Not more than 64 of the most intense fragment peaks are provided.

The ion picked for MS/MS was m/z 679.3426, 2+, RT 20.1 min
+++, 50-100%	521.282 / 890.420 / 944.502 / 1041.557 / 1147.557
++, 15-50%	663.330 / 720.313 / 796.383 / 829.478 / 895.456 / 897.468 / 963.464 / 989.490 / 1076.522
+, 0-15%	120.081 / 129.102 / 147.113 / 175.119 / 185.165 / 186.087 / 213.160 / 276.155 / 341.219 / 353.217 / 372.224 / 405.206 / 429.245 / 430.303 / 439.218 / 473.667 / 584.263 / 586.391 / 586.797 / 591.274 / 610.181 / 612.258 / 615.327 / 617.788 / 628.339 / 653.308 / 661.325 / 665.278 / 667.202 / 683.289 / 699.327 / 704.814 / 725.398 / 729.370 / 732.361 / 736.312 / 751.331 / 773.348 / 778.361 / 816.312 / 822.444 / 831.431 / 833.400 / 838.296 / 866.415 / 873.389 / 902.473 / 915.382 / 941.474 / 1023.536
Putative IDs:
- ANMPN(+0.98)GGEGVALVK (99%)
PTMs: deamidation on N5
Formula: C57H96N16O20S
Monoisotopic mass: 1356.6708 Da
Precursor mass error: -0.1 ppm
Cleavages seen: 7 of 13
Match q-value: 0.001
Source protein: Thiopurine S-methyltransferase (PPAR00522_LOCUS8083, A0A6U0VE35)
Protein positions: 154-167
Precursor neutral mass: 1356.671 Da
Peak labels: y1 (147.113), y4 (430.303), y6 (586.391), y9 (829.478), y10 (944.502), y11 (1041.557), y11++ (521.282), y12++ (586.797), b2 (186.087), y1-H2O (129.102), int(GVAL) (341.219)

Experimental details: This one is from Polytomella sp. SAG 198.80. The digestion used trypsin. MS/MS acquired on Q Exactive HF.